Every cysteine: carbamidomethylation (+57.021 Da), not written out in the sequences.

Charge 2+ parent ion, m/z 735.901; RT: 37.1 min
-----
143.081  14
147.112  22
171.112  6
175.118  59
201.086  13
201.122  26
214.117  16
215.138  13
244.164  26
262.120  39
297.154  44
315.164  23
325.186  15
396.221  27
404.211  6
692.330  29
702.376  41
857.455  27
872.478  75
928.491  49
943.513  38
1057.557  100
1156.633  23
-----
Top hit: AAATVNAGLGQLAADK (0.99)
Modifications: none; Theoretical neutral mass: 1469.7838 Da; Stretches of unproven order: G8-L9, G10-L12, A13-D15
Annotated peaks:
-----
143.081  14 b2
147.112  22 y1
171.112  6 internal-GL
175.118  59 unknown
201.086  13 unknown
201.122  26 internal-TV
214.117  16 b3
215.138  13 unknown
244.164  26 unknown
262.120  39 unknown
297.154  44 b4-H2O
315.164  23 b4
325.186  15 unknown
396.221  27 b5-H2O
404.211  6 y4
692.330  29 unknown
702.376  41 y7
857.455  27 unknown
872.478  75 y9
928.491  49 unknown
943.513  38 y10
1057.557  100 y11
1156.633  23 y12
-----

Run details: Digestion of the proteins employed trypsin. Measurements were performed with Q Exactive HF as the instrument.